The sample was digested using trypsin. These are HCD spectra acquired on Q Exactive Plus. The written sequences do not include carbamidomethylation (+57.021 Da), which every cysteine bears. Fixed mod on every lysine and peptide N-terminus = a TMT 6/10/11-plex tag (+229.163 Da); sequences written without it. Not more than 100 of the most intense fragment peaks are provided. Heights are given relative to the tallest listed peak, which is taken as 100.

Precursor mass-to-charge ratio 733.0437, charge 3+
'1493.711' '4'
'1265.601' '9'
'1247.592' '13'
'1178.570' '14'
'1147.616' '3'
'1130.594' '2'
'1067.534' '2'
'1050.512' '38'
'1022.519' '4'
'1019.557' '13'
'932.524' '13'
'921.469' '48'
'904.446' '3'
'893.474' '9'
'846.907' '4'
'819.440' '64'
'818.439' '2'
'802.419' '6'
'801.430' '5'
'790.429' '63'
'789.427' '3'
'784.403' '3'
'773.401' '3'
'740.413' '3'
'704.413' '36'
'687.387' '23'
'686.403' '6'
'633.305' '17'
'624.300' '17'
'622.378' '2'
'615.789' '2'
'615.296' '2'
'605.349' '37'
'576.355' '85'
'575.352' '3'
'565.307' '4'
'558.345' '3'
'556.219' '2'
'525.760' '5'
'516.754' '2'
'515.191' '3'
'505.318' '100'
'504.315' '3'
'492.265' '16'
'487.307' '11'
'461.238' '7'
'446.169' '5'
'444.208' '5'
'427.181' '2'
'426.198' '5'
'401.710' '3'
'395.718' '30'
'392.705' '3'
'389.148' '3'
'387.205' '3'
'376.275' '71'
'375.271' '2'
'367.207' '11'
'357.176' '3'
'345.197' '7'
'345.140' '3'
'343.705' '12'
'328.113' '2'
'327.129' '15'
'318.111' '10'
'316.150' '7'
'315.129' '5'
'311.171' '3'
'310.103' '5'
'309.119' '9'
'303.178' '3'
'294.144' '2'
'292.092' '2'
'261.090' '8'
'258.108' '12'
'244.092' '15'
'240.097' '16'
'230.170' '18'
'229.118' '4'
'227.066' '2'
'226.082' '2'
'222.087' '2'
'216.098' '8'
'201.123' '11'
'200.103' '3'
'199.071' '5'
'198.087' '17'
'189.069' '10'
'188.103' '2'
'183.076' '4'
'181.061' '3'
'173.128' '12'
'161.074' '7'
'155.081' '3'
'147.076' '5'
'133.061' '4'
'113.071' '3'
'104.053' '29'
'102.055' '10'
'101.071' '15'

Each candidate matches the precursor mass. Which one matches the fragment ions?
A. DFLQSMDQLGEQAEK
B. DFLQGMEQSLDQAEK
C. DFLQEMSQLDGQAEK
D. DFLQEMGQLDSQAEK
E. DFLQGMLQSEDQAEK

DFLQGMEQSLDQAEK (B). A count of matched b and y ions gives 8 for A, 17 for B, 8 for C, 12 for D and 11 for E.

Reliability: high, 99%
Matched peaks: y1 376.275 | y2 505.318 | y3 576.355 | y4 704.413 | y5 819.440 | y6 932.524 | y7 1019.557 | y8 1147.616 | b1 345.197 | b2 492.265 | b3 605.349 | b5 790.429 | b6 921.469 | b7 1050.512 | b8 1178.570 | b9 1265.601 | b11 1493.711 | y2-H2O 487.307 | y3-H2O 558.345 | y4-H2O 686.403 | y4-NH3 687.387 | y4-H2O^2 343.705 | y5-H2O 801.430 | y5-NH3 802.419 | y5-NH3^2 401.710 | y8-NH3 1130.594 | y8-H2O^2 565.307 | b5-NH3 773.401 | b6-NH3 904.446 | b9-H2O 1247.592 | a6 893.474 | a7 1022.519 | internal GM-CO 161.074 | internal SL-CO 173.128 | internal QS-CO 188.103 | internal GM 189.069 | internal QS-H2O 198.087 | internal QA 200.103 | internal SL 201.123 | internal QS 216.098 | internal LD 229.118 | internal EQ-H2O 240.097 | internal DQ 244.092 | internal EQ 258.108 | internal ME 261.090 | internal DQA 315.129 | internal SLD 316.150 | internal GME 318.111 | internal EQS-H2O 327.129 | internal EQS 345.140 | internal LDQ 357.176 | internal MEQ 389.148 | internal QSLD 444.208 | internal QGME 446.169 | imm(Q) 101.071 | imm(E) 102.055 | imm(M) 104.053 | whole tag 230.170